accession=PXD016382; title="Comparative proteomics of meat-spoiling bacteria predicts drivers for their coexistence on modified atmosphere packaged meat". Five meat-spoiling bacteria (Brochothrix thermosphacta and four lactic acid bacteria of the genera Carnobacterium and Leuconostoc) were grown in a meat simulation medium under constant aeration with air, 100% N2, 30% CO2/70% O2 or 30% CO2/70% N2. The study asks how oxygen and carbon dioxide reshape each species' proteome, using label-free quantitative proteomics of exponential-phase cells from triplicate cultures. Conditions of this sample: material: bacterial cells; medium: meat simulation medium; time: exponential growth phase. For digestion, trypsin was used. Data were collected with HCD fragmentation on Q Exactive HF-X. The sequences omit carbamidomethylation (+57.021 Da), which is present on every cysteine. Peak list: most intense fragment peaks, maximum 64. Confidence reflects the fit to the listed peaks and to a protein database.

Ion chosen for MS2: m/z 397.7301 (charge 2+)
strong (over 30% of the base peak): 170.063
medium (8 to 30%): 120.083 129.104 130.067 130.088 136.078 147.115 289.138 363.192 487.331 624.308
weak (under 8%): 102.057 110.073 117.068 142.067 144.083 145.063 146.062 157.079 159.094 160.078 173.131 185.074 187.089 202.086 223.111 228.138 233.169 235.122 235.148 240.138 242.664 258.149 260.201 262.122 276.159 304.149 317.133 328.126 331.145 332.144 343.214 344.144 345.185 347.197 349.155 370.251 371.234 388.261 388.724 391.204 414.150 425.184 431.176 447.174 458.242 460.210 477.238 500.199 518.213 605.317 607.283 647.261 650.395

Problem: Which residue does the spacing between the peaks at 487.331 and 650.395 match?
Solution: With a residue mass of 163.063, tyrosine (Y) matches the gap of 163.064.

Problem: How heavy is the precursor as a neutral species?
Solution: It is 793.446 Da, since (m/z − 1.00728) × 2 gives that value.

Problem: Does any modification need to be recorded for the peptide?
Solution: The answer is no.

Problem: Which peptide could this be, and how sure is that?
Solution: GSYVQLK (0.99)

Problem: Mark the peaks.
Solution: 147.115 [y1]; 260.201 [y2]; 388.261 [y3]; 487.331 [y4]; 650.395 [y5]; 145.063 [b2]; 129.104 [y1-H2O]; 130.088 [y1-NH3]; 370.251 [y3-H2O]; 371.234 [y3-NH3]; 117.068 [a2]; 388.724 [prec-H2O(2+)]; 391.204 [internal YVQ]; 136.078 [imm(Y)]

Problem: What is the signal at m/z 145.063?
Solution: m/z 145.063 represents b2, namely the first 2 residues (GS), charge 1+.

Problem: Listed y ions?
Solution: y1, y2, y3, y4 and y5.